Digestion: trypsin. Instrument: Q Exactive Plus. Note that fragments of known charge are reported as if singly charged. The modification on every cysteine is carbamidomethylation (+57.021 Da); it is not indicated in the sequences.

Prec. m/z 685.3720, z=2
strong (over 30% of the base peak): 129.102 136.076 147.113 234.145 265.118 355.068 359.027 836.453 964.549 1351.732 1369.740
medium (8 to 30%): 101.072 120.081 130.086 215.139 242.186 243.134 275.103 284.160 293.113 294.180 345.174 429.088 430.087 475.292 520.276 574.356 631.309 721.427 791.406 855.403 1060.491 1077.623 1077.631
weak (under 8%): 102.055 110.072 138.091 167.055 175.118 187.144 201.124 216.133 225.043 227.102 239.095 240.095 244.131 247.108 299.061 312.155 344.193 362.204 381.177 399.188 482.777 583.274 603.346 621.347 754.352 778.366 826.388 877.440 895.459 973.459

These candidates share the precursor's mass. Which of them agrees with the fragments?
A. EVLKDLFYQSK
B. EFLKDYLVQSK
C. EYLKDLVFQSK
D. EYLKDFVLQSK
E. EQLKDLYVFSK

Best fit: D
Matched fragment ions of the b and y series: 3 for A, 4 for B, 9 for C, 12 for D and 2 for E.

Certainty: high
Peaks accounted for: 129.102 -> y1-H2O, 1369.740 -> p, 836.453 -> y7, 265.118 -> a2, 964.549 -> y8, 234.145 -> y2, 147.113 -> y1, 136.076 -> immonium Y, 293.113 -> b2, 130.086 -> y1-NH3, 120.081 -> immonium F, 721.427 -> y6, 475.292 -> y4, 1077.631 -> y9, 345.174 -> y3-NH3, 520.276 -> int YLKD, 631.309 -> b5-H2O, 101.072 -> immonium Q, 275.103 -> b2-H2O, 574.356 -> y5, 242.186 -> int LK, 362.204 -> y3, 482.777 -> y8^2+, 344.193 -> y3-H2O, 216.133 -> y2-H2O, 877.440 -> b7-H2O, 895.459 -> b7, 102.055 -> a1, 244.131 -> int KD